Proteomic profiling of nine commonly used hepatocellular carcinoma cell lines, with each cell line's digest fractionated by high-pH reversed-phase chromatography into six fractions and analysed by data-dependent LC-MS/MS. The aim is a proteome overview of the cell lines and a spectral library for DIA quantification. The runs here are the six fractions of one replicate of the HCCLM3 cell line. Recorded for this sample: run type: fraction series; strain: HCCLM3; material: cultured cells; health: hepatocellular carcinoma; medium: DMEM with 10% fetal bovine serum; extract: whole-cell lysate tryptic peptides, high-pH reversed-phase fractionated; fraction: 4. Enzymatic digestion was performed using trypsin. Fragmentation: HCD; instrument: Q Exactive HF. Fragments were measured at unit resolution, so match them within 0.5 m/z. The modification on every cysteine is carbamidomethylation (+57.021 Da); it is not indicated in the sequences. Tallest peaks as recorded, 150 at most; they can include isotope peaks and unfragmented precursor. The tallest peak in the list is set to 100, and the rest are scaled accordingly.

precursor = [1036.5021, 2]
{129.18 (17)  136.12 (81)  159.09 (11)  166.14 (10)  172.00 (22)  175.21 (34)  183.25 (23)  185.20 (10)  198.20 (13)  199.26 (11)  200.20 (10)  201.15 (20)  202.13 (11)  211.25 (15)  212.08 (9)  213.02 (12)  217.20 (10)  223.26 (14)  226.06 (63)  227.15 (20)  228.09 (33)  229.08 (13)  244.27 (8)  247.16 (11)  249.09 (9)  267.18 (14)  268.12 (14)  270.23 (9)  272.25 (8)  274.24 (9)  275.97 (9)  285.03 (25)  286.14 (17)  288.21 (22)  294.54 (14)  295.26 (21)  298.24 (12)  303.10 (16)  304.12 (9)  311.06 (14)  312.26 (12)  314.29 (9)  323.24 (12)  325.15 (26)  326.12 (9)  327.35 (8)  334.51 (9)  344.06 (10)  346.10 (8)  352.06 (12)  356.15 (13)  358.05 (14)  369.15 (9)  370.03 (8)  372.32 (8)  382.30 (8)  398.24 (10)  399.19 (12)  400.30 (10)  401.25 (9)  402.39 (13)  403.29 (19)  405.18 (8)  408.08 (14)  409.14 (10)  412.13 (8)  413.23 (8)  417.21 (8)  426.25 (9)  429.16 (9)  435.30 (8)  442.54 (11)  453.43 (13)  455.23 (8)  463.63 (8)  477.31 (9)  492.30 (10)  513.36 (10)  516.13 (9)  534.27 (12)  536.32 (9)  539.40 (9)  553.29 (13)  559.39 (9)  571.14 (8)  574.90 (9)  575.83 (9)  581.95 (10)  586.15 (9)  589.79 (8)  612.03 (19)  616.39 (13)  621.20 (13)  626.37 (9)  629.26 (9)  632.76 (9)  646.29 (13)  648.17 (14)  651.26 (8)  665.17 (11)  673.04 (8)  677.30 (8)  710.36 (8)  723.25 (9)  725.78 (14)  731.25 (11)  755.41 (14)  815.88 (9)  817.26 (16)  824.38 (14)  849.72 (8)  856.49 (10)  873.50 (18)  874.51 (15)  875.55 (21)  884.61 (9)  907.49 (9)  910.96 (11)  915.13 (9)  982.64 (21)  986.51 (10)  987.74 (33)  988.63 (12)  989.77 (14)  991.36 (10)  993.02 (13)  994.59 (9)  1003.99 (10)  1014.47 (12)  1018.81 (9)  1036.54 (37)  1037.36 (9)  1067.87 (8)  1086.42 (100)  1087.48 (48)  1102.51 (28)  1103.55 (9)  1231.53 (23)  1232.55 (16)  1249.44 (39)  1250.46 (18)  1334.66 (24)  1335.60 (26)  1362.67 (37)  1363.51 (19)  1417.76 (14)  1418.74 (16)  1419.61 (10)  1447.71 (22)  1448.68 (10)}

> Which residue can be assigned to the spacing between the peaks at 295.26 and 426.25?
A difference of 130.99 is observed; it matches methionine (M), residue mass 131.04.

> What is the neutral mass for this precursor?
The neutral mass is 2070.990 Da, from (m/z − 1.00728) × 2.

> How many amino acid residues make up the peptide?
The peptide is 18 residues long.

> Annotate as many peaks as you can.
295.26: y2 +YL; 426.25: y3 +M; 710.36: y6 +ING; 986.51: y8 +YL; 228.09: b2 +AR; 325.15: b3 +P; 539.40: b5 +IT; 626.37: b6 +S; 755.41: b7 +E; 1086.42: b10 +ESD; 1249.44: b11 +Y; 1362.67: b12 +L; 1231.53: b11-H2O; 856.49: a8; 136.12: Imm-Y; 1087.48: b10 isotope; 1232.55: b11-H2O isotope; 1250.46: b11 isotope; 1363.51: b12 isotope

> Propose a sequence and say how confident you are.
ARPITSEESDYLINGMYL, probability 0.99

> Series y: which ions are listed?
y2, y3, y6 and y8.